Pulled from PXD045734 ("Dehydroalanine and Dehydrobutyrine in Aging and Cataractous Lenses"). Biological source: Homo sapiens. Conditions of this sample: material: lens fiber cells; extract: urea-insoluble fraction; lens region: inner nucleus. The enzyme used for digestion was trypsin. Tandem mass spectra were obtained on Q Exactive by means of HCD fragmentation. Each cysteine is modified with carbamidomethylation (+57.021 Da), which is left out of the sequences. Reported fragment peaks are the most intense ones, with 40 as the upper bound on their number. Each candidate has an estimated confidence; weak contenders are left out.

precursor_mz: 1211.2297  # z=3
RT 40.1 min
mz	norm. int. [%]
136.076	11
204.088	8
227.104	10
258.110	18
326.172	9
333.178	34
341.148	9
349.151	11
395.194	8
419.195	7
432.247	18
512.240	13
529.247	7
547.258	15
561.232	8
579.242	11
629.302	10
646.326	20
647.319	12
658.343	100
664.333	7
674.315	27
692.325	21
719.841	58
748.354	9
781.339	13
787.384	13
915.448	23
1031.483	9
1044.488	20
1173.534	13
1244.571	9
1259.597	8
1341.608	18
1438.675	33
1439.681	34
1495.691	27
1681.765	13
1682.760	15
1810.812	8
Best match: GYQETLPSYAQVGAQEVEGEGPPAEEGAEPEVGEK, 90%
PTMs: none
Calculated mass: 3630.6486 Da
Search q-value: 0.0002
Species: Homo sapiens
Measured neutral mass: 3630.667 Da
Stretches of unproven order: G1-Q3, E4-T5, P7-V17, G19-E20, G27-A28, P30-E31, G33-K35
What each peak is:
m/z 333.178: y3
m/z 432.247: y4
m/z 658.343: y6
m/z 787.384: y7
m/z 915.448: y9
m/z 1044.488: y10
m/z 1173.534: y11
m/z 1244.571: y12
m/z 1341.608: y13
m/z 1438.675: y14
m/z 719.841: y14^2+
m/z 1495.691: y15
m/z 748.354: y15^2+
m/z 1681.765: y17
m/z 1810.812: y18
m/z 349.151: b3
m/z 579.242: b5
m/z 692.325: b6
m/z 561.232: b5-18
m/z 674.315: b6-18
m/z 664.333: a6
m/z 227.104: int. EP
m/z 258.110: int. QE
m/z 326.172: int. PEV
m/z 341.148: int. GEGP
m/z 395.194: int. PPAE
m/z 419.195: int. PSYA
m/z 512.240: int. PEVGE
m/z 646.326: int. PSYAQV
m/z 136.076: immonium Y
m/z 1439.681: y14 isotope
m/z 1682.760: y17 isotope